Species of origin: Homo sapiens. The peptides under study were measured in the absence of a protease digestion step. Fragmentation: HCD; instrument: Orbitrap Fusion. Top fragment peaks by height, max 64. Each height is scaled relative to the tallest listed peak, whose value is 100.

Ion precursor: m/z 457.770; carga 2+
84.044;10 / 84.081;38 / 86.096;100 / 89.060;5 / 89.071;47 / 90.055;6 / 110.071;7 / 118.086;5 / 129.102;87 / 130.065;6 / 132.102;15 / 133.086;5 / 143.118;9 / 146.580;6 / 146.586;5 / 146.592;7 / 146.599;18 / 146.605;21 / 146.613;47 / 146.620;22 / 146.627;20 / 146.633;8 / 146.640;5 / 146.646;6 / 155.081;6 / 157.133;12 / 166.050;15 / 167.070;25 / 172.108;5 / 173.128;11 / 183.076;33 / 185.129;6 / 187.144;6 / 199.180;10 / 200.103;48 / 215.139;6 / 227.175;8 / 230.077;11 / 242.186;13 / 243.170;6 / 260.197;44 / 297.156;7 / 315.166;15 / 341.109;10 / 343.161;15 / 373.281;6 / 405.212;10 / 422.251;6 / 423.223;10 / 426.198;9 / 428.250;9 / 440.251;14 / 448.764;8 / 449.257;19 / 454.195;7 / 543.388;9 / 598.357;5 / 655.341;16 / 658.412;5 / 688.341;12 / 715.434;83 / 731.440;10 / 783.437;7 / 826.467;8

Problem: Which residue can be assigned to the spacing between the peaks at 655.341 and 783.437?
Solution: Taking the difference yields 128.096, in agreement with lysine (K), residue mass 128.095.

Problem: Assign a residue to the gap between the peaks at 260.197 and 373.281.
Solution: The difference is 113.084, which corresponds to leucine or isoleucine (L/I), residue mass 113.084.

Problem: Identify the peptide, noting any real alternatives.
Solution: AQGDGLIKL (confident, 99%)

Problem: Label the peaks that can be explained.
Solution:
84.044: immonium Q-NH3
84.081: immonium K-NH3
86.096: immonium L/I
132.102: y1
172.108: a2
183.076: b2-NH3
200.103: b2
230.077: GDG internal
242.186: y2-H2O
243.170: y2-NH3
260.197: y2
343.161: GDGL internal
373.281: y3
422.251: y8²⁺
448.764: precursor-H2O²⁺
449.257: precursor-NH3²⁺
543.388: y5
655.341: b7
658.412: y6
715.434: y7
783.437: b8
826.467: y8-NH3

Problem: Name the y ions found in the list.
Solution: y1, y2, y3, y5, y6, y7 and y8.

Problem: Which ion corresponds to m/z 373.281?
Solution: m/z 373.281 is due to y3, that is, the last 3 residues (IKL), charge 1+.